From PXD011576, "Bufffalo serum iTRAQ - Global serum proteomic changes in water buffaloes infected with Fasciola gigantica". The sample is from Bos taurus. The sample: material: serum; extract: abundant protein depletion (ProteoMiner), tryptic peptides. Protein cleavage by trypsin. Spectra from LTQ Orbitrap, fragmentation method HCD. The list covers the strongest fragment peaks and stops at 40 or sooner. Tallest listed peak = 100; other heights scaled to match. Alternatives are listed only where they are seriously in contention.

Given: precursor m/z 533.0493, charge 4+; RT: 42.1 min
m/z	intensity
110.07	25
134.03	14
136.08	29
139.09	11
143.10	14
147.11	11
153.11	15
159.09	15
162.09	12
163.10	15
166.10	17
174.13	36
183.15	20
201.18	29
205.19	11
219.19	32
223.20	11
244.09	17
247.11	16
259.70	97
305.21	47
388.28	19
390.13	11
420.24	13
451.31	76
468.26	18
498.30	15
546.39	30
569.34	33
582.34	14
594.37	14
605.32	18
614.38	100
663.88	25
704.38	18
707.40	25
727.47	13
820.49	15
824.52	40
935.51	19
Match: K[+304.2054]IC[+58.0055]LDQQNPLYK[+304.2054]
Estimated confidence: 80%
Alternatives: [+304.2054]-KIC[+58.0055]LDQQNPLYK[+304.2054], probability 10%
Same sequence; the site is what is uncertain.
Neutral mass: 2128.168 Da
Fragment annotation under the best match:
m/z 136.08: immonium Y
m/z 305.21: intact tag
m/z 451.31: y(1)+
m/z 468.26: b(5)++
m/z 546.39: b(2)+
m/z 614.38: y(2)+
m/z 707.40: b(3)+
m/z 727.47: y(3)+
m/z 820.49: b(4)+
m/z 824.52: y(4)+
m/z 935.51: b(5)+